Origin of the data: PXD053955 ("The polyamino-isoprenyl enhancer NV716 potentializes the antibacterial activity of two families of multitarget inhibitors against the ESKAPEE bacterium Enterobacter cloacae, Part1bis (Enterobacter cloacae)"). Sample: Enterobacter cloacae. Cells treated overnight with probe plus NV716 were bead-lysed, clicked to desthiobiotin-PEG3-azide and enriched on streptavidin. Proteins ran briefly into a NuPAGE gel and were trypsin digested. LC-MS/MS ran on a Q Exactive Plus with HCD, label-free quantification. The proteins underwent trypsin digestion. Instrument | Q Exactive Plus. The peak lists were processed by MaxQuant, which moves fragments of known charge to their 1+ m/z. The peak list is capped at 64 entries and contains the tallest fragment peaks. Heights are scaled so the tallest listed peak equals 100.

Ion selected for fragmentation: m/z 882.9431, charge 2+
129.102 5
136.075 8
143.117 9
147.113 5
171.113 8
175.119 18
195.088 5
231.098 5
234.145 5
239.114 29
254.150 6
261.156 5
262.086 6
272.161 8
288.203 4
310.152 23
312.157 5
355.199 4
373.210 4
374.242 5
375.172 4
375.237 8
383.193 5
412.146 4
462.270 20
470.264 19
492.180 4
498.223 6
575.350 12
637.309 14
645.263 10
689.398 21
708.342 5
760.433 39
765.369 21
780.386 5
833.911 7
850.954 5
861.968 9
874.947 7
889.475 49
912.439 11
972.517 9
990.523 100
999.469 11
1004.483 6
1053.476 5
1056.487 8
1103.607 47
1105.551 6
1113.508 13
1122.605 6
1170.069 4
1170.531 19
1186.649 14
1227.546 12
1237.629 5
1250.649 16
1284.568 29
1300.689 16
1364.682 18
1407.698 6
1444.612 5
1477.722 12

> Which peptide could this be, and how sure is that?
1) GLTENM[Oxidation]LTEANLSSLR (99%)

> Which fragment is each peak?
143.117: a2
171.113: b2
175.119: y1
231.098: int(TE)
254.150: b3-H2O
262.086: int(NM[Oxidation])
272.161: b3
288.203: y2
375.172: int(NM[Oxidation]L)
375.237: y3
383.193: b4-H2O
462.270: y4
492.180: int(TENM[Oxidation])
498.223: b5-NH3
575.350: y5
645.263: b6-NH3
689.398: y6
760.433: y7
850.954: prec-CH4SO++
889.475: y8
972.517: y9-H2O
990.523: y9
1103.607: y10
1186.649: y11-CH4SO
1250.649: y11
1300.689: y12-CH4SO
1364.682: y12

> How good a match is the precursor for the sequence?
Theory gives m/z 882.9435; the error is then -0.4 ppm.